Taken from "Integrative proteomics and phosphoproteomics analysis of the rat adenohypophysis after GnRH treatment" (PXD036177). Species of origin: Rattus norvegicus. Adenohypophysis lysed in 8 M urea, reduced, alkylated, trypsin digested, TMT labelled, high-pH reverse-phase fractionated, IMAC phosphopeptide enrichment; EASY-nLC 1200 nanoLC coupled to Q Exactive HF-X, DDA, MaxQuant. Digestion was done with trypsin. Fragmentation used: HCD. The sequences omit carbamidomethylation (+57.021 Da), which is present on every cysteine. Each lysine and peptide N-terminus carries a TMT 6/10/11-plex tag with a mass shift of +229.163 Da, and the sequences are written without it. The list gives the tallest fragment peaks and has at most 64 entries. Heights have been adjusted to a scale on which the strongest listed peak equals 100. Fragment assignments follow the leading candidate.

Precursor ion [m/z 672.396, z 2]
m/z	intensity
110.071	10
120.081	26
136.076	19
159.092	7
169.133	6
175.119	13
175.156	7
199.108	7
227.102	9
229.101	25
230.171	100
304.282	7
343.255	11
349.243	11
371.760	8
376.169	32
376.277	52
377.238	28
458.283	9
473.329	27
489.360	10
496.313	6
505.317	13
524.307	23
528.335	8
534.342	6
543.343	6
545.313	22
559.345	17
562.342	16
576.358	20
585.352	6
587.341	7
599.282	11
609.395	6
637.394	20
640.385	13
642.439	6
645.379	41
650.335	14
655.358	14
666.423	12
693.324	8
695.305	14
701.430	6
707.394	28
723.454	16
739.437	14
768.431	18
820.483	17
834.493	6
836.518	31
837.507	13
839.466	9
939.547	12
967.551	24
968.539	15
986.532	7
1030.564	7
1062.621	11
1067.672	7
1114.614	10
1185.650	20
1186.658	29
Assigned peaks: 120.08 imm F | 230.17 cleaved tag | 349.24 a1 | 376.28 y1 | 377.24 b1 | 496.31 a2 | 505.32 y2 | 524.31 b2 | 576.36 y3 | 609.40 a3 | 637.39 b3 | 707.39 y4 | 768.43 b4 | 820.48 y5 | 839.47 b5 | 967.55 y6
First choice: FFLMAEK [0.99]
Chemical formula: C59[13C]8H104N10[15N]2O14S
Theoretical neutral mass: 1342.7725 Da
Share of listed intensity explained: 39%
Source protein: Tetratricopeptide repeat domain 21B (Ttc21b, A0A8I6GBB8)
Residues: 1007-1013
Taxon: Rattus norvegicus
Precursor neutral mass: 1342.777 Da